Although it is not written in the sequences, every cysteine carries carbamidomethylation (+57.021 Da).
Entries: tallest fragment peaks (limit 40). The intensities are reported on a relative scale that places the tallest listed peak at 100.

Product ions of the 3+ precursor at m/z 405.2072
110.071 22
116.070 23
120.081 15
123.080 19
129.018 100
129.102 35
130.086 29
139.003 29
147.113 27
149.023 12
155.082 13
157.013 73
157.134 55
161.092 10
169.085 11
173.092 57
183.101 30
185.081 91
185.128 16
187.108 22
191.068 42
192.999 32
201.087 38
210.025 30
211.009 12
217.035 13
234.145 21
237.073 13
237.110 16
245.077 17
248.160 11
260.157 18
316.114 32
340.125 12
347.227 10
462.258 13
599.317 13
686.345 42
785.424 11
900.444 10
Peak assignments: 147.113 is y1+ +K; 234.145 is y2+ +S; 347.227 is y3+ +L; 462.258 is y4+ +D; 599.317 is y5+ +H; 686.345 is y6+ +S; 785.424 is y7+ +V; 900.444 is y8+ +D; 185.128 is b2+ +IA; 129.102 is y1-H2O+; 130.086 is y1-NH3+; 157.134 is a2+; 316.114 is internal-AED; 340.125 is internal-SHD; 110.071 is immonium H
Matches:
1) IAEDVSHDLSK	99%
Mods: none; Molecular formula: C51H84N14O20; Precursor error: +0.9 ppm; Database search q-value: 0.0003; Protein match: Band 7 protein (SEA0026, Q54705); Location: 188-198; Measured neutral mass: 1212.600 Da

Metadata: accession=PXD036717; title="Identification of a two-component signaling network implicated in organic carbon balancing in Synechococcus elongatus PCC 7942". Organism of origin: Synechococcus elongatus PCC 7942 = FACHB-805. Conditions of this sample: strain: PCC 7942; material: cells; genotype: sucrose export strain (CscB-SPS); extract: streptavidin-enriched biotinylated proteins; comparison: RpaA-APEX2 bait versus parent strain without fusion. Peptides were produced with trypsin as the protease. The experiment used Q Exactive as its mass spectrometer. Peaks come from MaxQuant's processed lists, in which most multiply charged fragments are given as 1+.